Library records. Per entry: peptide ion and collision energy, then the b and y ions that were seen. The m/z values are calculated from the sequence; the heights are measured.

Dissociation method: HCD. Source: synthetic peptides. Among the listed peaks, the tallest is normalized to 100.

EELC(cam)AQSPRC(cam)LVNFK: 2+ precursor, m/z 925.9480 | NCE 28
147.113	28.0 y1
259.092	37.0 b2
294.181	48.0 y2
372.177	15.0 b3
408.224	84.0 y3
507.293	20.0 y4
532.207	12.0 b4
603.244	14.0 b5
616.263	11.0 b10++
660.348	11.0 y11++
672.805	12.0 b11++
722.340	9.0 b12++
731.303	9.0 b6
740.363	57.0 y12++
779.361	22.0 b13++
780.407	11.0 y6
796.905	100.0 y13++
818.335	22.0 b7
852.895	23.0 b14++
861.427	27.0 y14++
1033.561	65.0 y8
1120.593	55.0 y9
1248.652	39.0 y10
1319.689	36.0 y11
1344.604	13.0 b11
1443.672	60.0 b12
1479.719	29.0 y12
1557.715	45.0 b13
1704.783	17.0 b14

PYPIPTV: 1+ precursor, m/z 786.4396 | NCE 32
219.134	5.0 y2
261.123	78.0 b2
316.187	100.0 y3
358.176	61.0 b3
429.271	3.0 y4
471.260	38.0 b4
526.324	18.0 y5
568.313	2.0 b5
689.387	5.0 y6

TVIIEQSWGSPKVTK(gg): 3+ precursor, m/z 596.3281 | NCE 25
201.123	85.0 b2
261.156	18.0 y1
314.207	30.0 b3
343.713	5.0 y5++
362.203	14.0 y2
387.229	4.0 y6++
415.740	2.0 y7++
427.292	7.0 b4
461.272	2.0 y3
508.780	4.0 y8++
552.296	6.0 y9++
556.334	3.0 b5
589.367	2.0 y4
616.325	16.0 y10++
680.846	36.0 y11++
684.393	2.0 b6
686.420	33.0 y5
737.388	61.0 y12++
771.425	5.0 b7
773.452	17.0 y6
793.930	100.0 y13++
830.473	51.0 y7
843.465	2.0 y14++
1016.552	16.0 y8
1101.557	2.0 b10
1103.584	18.0 y9
1231.643	4.0 y10
1326.705	4.0 b12
1360.686	3.0 y11

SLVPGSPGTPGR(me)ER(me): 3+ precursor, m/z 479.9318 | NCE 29
189.135	3.0 y1
201.123	23.0 b2
300.192	4.0 b3
400.722	1.0 y7++
449.249	10.0 y8++
492.765	5.0 y9++
521.275	14.0 y10++
569.802	100.0 y11++
619.336	8.0 y12++
642.368	1.0 y5

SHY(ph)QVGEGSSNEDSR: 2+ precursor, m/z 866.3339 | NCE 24
175.119	4.0 y1
225.098	60.0 b2
262.151	69.0 y2
377.178	9.0 y3
468.128	33.0 b3
506.221	6.0 y4
596.186	38.0 b4
620.263	6.0 y5
695.255	96.0 b5
707.295	14.0 y6
752.276	14.0 b6
754.288	6.0 y13++
794.328	11.0 y7
822.818	16.0 y14++
851.349	60.0 y8
881.319	49.0 b7
938.340	8.0 b8
980.392	15.0 y9
1025.372	5.0 b9
1037.413	100.0 y10
1136.481	29.0 y11
1226.447	2.0 b11
1264.540	23.0 y12
1355.490	6.0 b12
1470.517	37.0 b13
1507.570	37.0 y13